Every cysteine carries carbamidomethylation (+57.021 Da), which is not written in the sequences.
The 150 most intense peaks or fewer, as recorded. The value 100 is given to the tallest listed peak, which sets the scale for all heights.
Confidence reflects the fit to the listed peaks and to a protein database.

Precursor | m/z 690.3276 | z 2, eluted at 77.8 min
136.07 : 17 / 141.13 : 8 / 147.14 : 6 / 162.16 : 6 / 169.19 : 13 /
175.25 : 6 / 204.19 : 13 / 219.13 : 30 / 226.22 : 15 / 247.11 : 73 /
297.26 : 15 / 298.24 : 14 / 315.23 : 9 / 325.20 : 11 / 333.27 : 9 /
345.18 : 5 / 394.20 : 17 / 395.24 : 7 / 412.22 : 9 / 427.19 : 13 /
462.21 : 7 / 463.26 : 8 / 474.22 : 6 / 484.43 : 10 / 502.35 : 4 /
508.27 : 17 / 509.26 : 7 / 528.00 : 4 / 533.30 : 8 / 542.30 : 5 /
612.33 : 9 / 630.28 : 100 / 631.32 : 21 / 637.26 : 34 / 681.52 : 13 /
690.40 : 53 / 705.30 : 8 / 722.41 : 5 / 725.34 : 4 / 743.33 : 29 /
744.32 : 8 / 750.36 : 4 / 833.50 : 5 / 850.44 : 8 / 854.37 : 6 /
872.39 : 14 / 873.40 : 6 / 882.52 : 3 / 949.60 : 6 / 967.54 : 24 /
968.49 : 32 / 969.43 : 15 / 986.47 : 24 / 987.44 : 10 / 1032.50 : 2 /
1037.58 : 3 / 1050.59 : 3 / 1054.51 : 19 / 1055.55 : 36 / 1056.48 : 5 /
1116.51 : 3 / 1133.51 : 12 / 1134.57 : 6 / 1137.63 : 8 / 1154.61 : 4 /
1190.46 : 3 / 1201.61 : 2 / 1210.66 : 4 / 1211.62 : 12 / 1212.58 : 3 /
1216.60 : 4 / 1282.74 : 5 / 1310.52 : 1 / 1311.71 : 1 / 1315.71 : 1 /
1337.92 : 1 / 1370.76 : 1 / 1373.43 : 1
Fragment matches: y6 = 630.28, b2 = 247.11, b5 = 637.26, y9-18 = 968.49, a2 = 219.13, y7 = 743.33, y9 = 986.47, y6 M+1 = 631.32, b3 = 394.20, imm(Y) = 136.07, b4 = 508.27, y8 = 872.39, parent-18^2 = 681.52, y2 = 204.19, y10 = 1133.51, y9 M+1 = 987.44, y6-18 = 612.33, y3 = 333.27, y3-18 = 315.23, y7 M+1 = 744.32, y5 = 533.30, b4 M+1 = 509.26, y4 = 462.21, y1 = 147.14, y8 M+1 = 873.40, y8-18 = 854.37, y10 M+1 = 1134.57, a1 = 162.16, a6 = 722.41, b11-17 = 1216.60, b6 = 750.36, y7-18 = 725.34, y10-17 = 1116.51, y11 = 1190.46
Rank 1: (+26)-YGFNELPAEEGK, probability 0.90
Modifications: an acetaldehyde adduct on the N-terminus
Theoretical neutral mass: 1378.6405 Da
Mass error: +0.1 ppm
Bonds covered: 11 of 11
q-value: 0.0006
From protein: Calcium-transporting ATPase (atp2a1, Q642Z0)
Taxon: Danio rerio
Measured neutral mass: 1378.641 Da
Residues whose order the peaks leave open: none

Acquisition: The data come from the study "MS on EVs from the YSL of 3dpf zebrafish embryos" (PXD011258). The origin of the sample is Danio rerio. Conditions of this sample: material: extracellular vesicles. Cleavage enzyme: trypsin. Setup: LTQ Orbitrap, HCD. Fragments were measured at unit resolution, so match them within 0.5 m/z.